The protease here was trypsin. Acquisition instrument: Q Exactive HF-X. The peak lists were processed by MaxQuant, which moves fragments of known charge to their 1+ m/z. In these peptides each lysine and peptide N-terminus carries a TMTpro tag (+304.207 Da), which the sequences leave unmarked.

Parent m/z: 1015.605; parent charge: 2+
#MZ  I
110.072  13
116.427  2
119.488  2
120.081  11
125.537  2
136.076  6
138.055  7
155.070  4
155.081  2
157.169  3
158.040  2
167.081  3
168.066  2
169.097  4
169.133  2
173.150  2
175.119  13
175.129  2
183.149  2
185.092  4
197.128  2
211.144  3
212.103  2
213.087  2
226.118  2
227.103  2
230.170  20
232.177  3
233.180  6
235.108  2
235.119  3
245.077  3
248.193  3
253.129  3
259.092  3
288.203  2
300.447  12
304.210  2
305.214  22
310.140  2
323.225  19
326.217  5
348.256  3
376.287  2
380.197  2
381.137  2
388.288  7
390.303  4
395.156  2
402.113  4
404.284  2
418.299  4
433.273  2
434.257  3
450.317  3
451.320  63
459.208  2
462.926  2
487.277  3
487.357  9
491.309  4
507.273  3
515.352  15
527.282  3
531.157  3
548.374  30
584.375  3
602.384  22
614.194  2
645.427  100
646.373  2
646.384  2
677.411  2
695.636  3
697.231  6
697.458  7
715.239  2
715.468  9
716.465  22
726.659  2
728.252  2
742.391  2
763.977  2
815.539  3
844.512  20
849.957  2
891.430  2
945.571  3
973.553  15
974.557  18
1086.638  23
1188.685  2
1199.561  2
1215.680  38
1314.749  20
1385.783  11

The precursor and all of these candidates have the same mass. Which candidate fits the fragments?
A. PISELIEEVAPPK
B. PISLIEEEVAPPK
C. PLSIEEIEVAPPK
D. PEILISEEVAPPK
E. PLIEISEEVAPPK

PLSIEEIEVAPPK, option C.

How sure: confident, 99%
Explained peaks:
m/z 451.320: y1 +K
m/z 548.374: y2 +P
m/z 645.427: y3 +P
m/z 716.465: y4 +A
m/z 815.539: y5 +V
m/z 515.352: b2 +PL
m/z 602.384: b3 +S
m/z 715.468: b4 +I
m/z 844.512: b5 +E
m/z 973.553: b6 +E
m/z 1086.638: b7 +I
m/z 1215.680: b8 +E
m/z 1314.749: b9 +V
m/z 1385.783: b10 +A
m/z 584.375: b3-H2O
m/z 697.458: b4-H2O
m/z 487.357: a2
m/z 169.097: int AP
m/z 259.092: int EE
m/z 459.208: int SIEE
m/z 305.214: intact tag
m/z 974.557: b6 iso1